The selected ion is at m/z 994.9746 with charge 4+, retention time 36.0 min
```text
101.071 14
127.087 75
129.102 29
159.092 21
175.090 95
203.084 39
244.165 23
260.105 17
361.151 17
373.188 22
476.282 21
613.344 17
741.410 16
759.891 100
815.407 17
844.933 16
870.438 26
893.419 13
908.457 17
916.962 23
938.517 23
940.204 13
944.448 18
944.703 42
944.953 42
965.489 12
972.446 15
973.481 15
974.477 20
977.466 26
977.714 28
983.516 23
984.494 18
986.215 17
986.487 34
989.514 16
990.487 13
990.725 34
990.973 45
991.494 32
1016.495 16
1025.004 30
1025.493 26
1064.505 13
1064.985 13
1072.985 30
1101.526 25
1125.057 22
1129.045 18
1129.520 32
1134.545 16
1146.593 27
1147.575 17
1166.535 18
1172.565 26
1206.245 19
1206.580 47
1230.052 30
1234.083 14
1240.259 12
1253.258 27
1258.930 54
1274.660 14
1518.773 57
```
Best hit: AMGTTNVDSSRFKDSMSITDWQPFQYLEQHGSKGK 99%
Modified residues: none
Theoretical neutral mass: 3975.8520 Da
Precursor error: +4.3 ppm
Intensity explained: 63%
Bond coverage: 19 of 34
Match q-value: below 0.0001
Species: Akkermansia muciniphila
Order not shown by the fragments: A1-M2, D8-D14, S15-M16, S17-I18, W21-Q22, P23-F24, G31-K35
Peaks accounted for: immonium Q 101.07, y1-H2O+ 129.10, immonium W 159.09, a2+ 175.09, b2+ 203.08, b3+ 260.11, b4+ 361.15, internal-QPF 373.19, y5+ 476.28, y6+ 613.34, y7+ 741.41, y13++ 759.89, y14-NH3++ 815.41, y8+ 870.44, y15-NH3++ 908.46, y15++ 916.96, b25+++ 944.45, y16++ 974.48, y9+ 983.52, precursor-H2O++++ 990.49, precursor-NH3++++ 990.73, precursor-NH3++++ isotope 990.97, y17-NH3++ 1016.50, y17++ 1025.00, b20++ 1072.99, y28+++ 1101.53, y19++ 1125.06, y29+++ 1134.55, y10+ 1146.59, y30+++ 1172.57, y31+++ 1206.25, y31+++ isotope 1206.58, b22++ 1230.05, y21++ 1234.08, y33+++ 1258.93, y11+ 1274.66, y13+ 1518.77

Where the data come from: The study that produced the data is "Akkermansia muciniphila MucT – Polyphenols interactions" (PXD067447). The biological material was derived from Akkermansia muciniphila ATCC BAA-835. Sample details: strain: MucT (ATCC BAA-835); material: cells; medium: basal medium; treatment: vehicle control; time: 12 h. Proteolytic enzyme: trypsin. Fragmentation by HCD; spectra measured on Orbitrap Exploris 480.